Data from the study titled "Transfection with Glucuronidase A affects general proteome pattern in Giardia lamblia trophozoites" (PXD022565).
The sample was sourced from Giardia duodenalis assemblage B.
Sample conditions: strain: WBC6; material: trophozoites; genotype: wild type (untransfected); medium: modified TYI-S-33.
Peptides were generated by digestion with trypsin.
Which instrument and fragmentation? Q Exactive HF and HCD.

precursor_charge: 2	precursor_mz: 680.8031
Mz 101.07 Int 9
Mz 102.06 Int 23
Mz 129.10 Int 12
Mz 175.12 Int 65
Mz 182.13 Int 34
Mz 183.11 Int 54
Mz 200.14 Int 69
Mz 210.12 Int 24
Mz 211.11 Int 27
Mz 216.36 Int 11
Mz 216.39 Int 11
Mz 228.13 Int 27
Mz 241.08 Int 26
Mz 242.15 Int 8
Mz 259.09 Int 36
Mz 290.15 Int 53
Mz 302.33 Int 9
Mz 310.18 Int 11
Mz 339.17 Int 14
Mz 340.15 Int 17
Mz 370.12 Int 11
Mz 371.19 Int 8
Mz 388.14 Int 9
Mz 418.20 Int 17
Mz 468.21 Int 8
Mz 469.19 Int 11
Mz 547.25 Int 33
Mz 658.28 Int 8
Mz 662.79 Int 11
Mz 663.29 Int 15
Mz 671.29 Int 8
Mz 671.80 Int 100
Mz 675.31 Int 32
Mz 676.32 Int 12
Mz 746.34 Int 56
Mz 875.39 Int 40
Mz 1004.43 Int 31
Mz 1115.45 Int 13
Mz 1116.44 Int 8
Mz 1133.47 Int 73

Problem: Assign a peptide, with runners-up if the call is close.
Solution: QVEEEAQEQDR, 99%

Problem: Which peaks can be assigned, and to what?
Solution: {"101.07": "a1", "102.06": "imm(E)", "175.12": "y1", "200.14": "a2", "210.12": "b2-H2O", "211.11": "b2-NH3", "228.13": "b2", "241.08": "internal EE-H2O", "259.09": "internal EE", "290.15": "y2", "339.17": "b3-H2O", "340.15": "b3-NH3", "418.20": "y3", "468.21": "b4-H2O", "469.19": "b4-NH3", "547.25": "y4", "658.28": "y5-NH3", "671.80": "prec-H2O^2", "675.31": "y5", "746.34": "y6", "875.39": "y7", "1004.43": "y8", "1115.45": "y9-H2O", "1116.44": "y9-NH3", "1133.47": "y9"}

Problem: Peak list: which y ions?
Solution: y1, y2, y3, y4, y5, y6, y7, y8 and y9.

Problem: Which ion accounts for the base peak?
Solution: m/z 671.80 is identified as prec-H2O^2, representing the whole peptide after loss of water.

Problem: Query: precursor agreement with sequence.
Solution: The calculated value is m/z 680.8024, and the resulting error is +1.0 ppm.

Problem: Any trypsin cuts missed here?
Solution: Zero missed sites.